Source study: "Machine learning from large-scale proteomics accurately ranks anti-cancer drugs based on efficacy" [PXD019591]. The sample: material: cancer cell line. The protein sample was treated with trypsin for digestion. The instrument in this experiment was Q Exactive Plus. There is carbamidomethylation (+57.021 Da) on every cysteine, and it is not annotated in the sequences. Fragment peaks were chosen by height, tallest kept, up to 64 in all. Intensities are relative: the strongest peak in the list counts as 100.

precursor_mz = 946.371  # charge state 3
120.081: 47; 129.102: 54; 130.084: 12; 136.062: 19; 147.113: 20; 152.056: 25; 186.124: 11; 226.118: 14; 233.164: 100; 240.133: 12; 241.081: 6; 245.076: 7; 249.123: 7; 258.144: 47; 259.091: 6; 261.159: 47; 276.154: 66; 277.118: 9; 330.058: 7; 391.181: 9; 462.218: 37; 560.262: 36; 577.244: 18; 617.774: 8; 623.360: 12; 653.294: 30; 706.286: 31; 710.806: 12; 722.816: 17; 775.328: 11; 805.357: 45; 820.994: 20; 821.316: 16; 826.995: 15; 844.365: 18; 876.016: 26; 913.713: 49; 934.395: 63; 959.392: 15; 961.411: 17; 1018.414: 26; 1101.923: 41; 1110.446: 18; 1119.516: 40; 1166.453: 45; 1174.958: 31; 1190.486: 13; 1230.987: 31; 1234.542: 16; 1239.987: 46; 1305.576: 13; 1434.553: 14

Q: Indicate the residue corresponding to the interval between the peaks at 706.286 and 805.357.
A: Difference 99.071, in line with valine (V) (residue mass 99.068).

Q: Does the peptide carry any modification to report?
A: Yes, this peptide has phosphorylation on S5.

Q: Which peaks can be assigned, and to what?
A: [(120.08, "immonium F"), (129.10, "y1-H2O"), (130.08, "y1-NH3"), (147.11, "y1"), (186.12, "internal-GK"), (233.16, "a2"), (241.08, "internal-EE-H2O"), (245.08, "internal-ED"), (249.12, "internal-FE-CO"), (258.14, "y2-H2O"), (259.09, "internal-EE"), (261.16, "b2"), (276.15, "y2"), (277.12, "internal-FE"), (391.18, "y3"), (462.22, "y4"), (560.26, "y10++"), (577.24, "y5"), (617.77, "y11++"), (653.29, "y12++"), (706.29, "y6"), (710.81, "y13++"), (775.33, "y14++"), (805.36, "y7"), (913.71, "prec-H3PO4+++"), (934.40, "y8"), (961.41, "y17++"), (1119.52, "y10"), (1190.49, "b10-H3PO4"), (1234.54, "y11"), (1239.99, "y22-H3PO4++"), (1305.58, "y12"), (1434.55, "b12-H3PO4")]

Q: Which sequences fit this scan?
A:
1) LFEES(ph)DDKEDEDADGKEVEDADEK (99%)

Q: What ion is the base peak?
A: The peak at m/z 233.164 is the ion a2, which here means the first 2 residues (LF), charge 1+, minus CO.

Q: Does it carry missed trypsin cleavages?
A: 2, C-terminal to K8 and K16.

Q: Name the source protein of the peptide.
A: 17S U2 SnRNP complex component HTATSF1 (HTATSF1, O43719), residues 672 to 695.

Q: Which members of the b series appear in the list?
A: b2.